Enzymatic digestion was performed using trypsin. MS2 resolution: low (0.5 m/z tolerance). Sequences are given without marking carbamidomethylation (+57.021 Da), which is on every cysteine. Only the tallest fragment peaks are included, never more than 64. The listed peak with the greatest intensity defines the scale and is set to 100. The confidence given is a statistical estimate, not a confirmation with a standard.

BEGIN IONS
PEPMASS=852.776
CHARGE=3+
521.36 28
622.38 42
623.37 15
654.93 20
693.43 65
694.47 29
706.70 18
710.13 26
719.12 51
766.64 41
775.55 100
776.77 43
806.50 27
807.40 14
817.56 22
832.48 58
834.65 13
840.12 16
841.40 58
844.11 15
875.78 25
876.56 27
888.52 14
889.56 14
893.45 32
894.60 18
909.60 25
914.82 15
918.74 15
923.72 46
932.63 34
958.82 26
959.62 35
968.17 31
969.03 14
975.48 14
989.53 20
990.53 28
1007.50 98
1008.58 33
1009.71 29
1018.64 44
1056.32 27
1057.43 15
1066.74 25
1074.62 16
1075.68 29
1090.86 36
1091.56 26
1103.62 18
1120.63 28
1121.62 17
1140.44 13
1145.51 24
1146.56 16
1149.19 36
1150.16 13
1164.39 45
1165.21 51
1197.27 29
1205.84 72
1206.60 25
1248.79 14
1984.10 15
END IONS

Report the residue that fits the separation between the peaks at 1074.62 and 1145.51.
It works out to 70.89, which fits alanine (A) (residue mass 71.04).

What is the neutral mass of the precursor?
2555.306 Da, the result of (m/z minus 1.00728) times 3.

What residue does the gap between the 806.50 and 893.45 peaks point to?
A residue mass of 87.03, that of serine (S), matches the observed gap of 86.95.

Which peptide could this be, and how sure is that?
{"NYTTHSLASVAYQINSLATNFLK": "very strong"}

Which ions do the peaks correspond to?
521.36 [y(4)], 622.38 [y(5)], 693.43 [y(6)], 806.50 [y(7)], 893.45 [y(8)], 1007.50 [y(9)], 1120.63 [y(10)], 1248.79 [y(11)], 706.70 [y(12)++], 817.56 [b(7)], 888.52 [b(8)], 975.48 [b(9)], 1074.62 [b(10)], 1145.51 [b(11)], 654.93 [b(12)++], 719.12 [b(13)++], 775.55 [b(14)++], 832.48 [b(15)++], 875.78 [b(16)++], 932.63 [b(17)++], 968.17 [b(18)++], 1018.64 [b(19)++], 1075.68 [b(20)++], 1149.19 [b(21)++], 1205.84 [b(22)++], 989.53 [y(9)-H2O], 990.53 [y(9)-NH3], 1103.62 [y(10)-NH3], 923.72 [b(17)-H2O++], 1066.74 [b(20)-H2O++], 623.37 [y(5) isotope], 694.47 [y(6) isotope], 807.40 [y(7) isotope], 894.60 [y(8) isotope], 1008.58 [y(9) isotope], 1121.62 [y(10) isotope], 1146.56 [b(11) isotope]

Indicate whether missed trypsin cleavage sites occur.
The peptide contains none.

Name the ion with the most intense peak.
That peak, m/z 775.55, is b(14)++: the first 14 residues (NYTTHSLASVAYQI), charge 2+.

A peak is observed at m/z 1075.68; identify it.
The ion b(20)++ accounts for m/z 1075.68: the first 20 residues (NYTTHSLASVAYQINSLATN), charge 2+.

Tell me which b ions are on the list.
b7, b8, b9, b10, b11, b12, b13, b14, b15, b16, b17, b18, b19, b20, b21 and b22.